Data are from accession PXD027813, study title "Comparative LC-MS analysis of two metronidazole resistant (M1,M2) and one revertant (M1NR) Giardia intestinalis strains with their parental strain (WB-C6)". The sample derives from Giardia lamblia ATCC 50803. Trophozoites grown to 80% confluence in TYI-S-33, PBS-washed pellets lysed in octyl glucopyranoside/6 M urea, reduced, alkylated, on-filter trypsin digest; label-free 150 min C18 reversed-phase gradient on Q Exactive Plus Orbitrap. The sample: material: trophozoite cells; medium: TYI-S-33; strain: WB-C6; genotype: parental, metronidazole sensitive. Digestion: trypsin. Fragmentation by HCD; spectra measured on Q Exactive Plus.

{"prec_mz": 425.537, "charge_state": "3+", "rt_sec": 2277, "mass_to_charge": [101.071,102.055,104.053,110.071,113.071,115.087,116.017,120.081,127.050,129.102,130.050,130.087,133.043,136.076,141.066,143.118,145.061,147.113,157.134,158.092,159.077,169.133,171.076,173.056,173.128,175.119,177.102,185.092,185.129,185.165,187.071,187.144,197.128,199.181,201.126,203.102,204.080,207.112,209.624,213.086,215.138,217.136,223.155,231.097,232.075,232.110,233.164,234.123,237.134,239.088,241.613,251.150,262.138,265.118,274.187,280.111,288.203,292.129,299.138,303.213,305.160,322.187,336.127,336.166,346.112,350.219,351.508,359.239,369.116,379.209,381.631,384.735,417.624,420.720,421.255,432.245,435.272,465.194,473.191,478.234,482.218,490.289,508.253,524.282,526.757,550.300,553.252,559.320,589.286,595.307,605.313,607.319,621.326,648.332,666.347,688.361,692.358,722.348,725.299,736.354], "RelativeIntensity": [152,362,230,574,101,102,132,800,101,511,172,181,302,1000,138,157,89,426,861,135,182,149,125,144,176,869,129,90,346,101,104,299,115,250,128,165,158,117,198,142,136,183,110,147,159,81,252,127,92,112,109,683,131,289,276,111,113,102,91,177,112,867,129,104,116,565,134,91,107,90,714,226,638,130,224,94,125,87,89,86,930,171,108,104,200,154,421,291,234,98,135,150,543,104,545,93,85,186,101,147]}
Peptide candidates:
  LHVAEGDAC[Carbamidomethyl]FR, high, 99%
Mods: carbamidomethylation on C9
Formula: C54H83N17O17S
Cleavages seen: 9 of 10
Species: Giardia intestinalis
Neutral mass: 1273.589 Da
Residues the ladder does not order: L1-H2
Marked peaks: 175.119 y1 +R, 322.187 y2 +F, 482.218 y3 +C[Carbamidomethyl], 241.613 y3^2, 553.252 y4 +A, 725.299 y6 +GD, 251.150 b2 +LH, 350.219 b3 +V, 421.255 b4 +A, 550.300 b5 +E, 607.319 b6 +G, 722.348 b7 +D, 158.092 y1-17, 305.160 y2-17, 465.194 y3-17, 223.155 a2, 102.055 imm(E), 110.071 imm(H), 120.081 imm(F), 133.043 imm(C(cam))